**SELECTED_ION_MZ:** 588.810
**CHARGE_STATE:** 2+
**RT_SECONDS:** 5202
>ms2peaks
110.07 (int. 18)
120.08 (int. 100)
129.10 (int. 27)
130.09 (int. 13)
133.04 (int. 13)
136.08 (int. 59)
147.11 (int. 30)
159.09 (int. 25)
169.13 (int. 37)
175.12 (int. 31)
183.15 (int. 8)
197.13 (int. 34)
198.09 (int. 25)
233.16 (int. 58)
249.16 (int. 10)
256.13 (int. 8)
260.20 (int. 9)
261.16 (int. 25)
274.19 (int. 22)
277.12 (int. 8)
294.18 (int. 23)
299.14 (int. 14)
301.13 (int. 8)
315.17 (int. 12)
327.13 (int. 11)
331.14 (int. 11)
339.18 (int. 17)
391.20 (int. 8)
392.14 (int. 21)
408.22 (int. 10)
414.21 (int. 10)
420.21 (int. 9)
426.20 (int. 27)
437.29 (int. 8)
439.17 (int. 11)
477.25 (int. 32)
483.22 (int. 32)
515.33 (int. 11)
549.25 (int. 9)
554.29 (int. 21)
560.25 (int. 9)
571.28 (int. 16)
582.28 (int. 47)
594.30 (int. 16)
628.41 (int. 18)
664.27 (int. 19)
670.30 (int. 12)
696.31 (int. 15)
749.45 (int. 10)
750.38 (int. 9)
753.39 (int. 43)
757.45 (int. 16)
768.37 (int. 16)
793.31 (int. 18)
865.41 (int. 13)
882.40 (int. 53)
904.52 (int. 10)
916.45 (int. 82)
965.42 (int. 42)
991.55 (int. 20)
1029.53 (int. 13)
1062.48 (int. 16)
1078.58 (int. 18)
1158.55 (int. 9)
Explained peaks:
y1	147.11
y2	260.20
y4	477.25
y6	753.39
y7	916.45
y8	1029.53
b2	261.16
y1-H2O	129.10
y1-NH3	130.09
a2	233.16
int LGC(cam)	331.14
Imm-F	120.08
Imm-C(cam)	133.04
Imm-Y	136.08
Top hit: FLYYLGC(cam)IK
Estimated confidence: 0.99
Modifications: carbamidomethylation on C7
Share of listed intensity explained: 37%
Cleavages seen: 6 of 8
From protein: Probable 26S proteasome non-ATPase regulatory subunit 3 (g.23087, A0A1B6FCJ6)
Measured neutral mass: 1175.605 Da

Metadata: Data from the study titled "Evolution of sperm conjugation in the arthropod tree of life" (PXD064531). Experimental condition: organism: Cuerna striata; material: spermatostyles (pooled from several males); extract: SDS-PAGE gel slice, in-gel tryptic digest; fraction: gel slice 2. The protein sample was treated with trypsin for digestion. Acquisition was done on Orbitrap Fusion Lumos.